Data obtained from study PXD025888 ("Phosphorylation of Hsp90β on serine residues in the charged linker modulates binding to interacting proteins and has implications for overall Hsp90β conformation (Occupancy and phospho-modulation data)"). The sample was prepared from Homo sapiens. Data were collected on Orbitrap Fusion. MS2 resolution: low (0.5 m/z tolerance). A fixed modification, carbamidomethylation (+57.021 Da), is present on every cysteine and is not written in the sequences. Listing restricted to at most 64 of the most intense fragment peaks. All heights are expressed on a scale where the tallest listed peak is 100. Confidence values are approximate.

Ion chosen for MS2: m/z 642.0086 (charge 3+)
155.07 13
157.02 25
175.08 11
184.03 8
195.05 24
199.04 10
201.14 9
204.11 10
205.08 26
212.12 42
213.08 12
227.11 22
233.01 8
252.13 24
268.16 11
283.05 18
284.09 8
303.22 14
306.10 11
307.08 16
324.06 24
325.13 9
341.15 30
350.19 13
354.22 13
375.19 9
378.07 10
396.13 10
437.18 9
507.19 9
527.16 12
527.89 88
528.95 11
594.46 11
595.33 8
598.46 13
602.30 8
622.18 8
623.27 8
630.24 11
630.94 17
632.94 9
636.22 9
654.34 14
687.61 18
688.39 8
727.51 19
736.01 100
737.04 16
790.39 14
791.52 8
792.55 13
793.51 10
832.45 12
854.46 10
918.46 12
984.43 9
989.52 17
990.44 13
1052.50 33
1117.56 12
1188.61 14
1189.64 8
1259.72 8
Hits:
1. NPELPNAAQAQK(+8.01)EEQLK(+8.01) (prob. 0.99)
Formula: C69[13C]12H134N20[15N]4O29
Calculated mass: 1923.0033 Da
Bonds covered: 14 of 16
Protein's organism: Homo sapiens
Neutral mass: 1923.004 Da
Order taken from the database: N1-P2
Peak assignments: 155.07 = y1; 184.03 = a2; 195.05 = b2-NH3; 212.12 = b2; 268.16 = y2; 324.06 = b3-NH3; 341.15 = b3; 396.13 = y3; 437.18 = b4-NH3; 622.18 = y11-NH3 2+; 630.24 = y11 2+; 654.34 = y5; 687.61 = y12 2+; 736.01 = y13 2+; 790.39 = y6; 791.52 = y6 isotope; 792.55 = y14 2+; 918.46 = y7; 989.52 = y8; 990.44 = y8 isotope; 1117.56 = y9; 1188.61 = y10; 1189.64 = y10 isotope; 1259.72 = y11